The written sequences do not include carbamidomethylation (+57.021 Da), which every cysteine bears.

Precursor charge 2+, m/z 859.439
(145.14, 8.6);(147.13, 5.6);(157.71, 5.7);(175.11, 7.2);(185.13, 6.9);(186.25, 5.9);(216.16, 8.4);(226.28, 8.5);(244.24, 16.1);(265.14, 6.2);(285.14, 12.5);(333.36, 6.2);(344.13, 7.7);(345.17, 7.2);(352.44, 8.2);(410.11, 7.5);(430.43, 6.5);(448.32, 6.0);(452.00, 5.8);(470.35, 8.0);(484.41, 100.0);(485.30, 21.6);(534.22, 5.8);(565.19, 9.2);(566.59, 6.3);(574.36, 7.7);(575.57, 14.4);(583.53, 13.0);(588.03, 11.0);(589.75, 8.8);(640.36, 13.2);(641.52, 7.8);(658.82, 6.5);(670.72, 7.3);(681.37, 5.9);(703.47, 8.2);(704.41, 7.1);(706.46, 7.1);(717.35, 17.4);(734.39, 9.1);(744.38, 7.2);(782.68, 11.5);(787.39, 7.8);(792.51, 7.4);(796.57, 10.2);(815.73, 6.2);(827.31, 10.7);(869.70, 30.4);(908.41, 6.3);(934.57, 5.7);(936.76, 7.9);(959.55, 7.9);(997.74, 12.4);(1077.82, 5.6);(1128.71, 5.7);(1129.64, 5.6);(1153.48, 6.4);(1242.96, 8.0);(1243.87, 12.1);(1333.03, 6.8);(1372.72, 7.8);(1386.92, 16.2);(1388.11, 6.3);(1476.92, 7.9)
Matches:
  ALM[Oxidation]GSNMQSQAVPLVR - 0.90
  ALMGSNM[Oxidation]QSQAVPLVR - 0.10
Same sequence; the site is what is uncertain.
Mods: oxidation on M3 | Elemental formula: C71H124N22O23S2 | Theoretical neutral mass: 1716.8651 Da | Cleavages seen: 8 of 15 | Source protein: DNA-directed RNA polymerase subunit beta (rpoB, Q9RVV9) | Position in protein: 588-603 | Taxon: Deinococcus radiodurans | Residues the ladder does not order: A1-M3, G4-S5, Q10-A11, P13-R16
Assignments, taking the likeliest candidate: y(4)+ 484.41 | y(8)+ 869.70 | y(4)+ isotope 485.30 | y(13)+ 1386.92 | y(5)+ 583.53 | y(9)+ 997.74 | y(7)+ 782.68 | y(10)++ 565.19 | b(7)-H2O+ 703.47 | y(11)+ 1242.96 | y(13)+ isotope 1388.11 | y(5)-NH3+ 566.59 | a(5)+ 448.32 | y(10)+ 1128.71

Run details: Protease for the digest: trypsin. The peptide ions were fragmented by HCD. Low-resolution MS/MS; allow 0.5 m/z on fragment masses.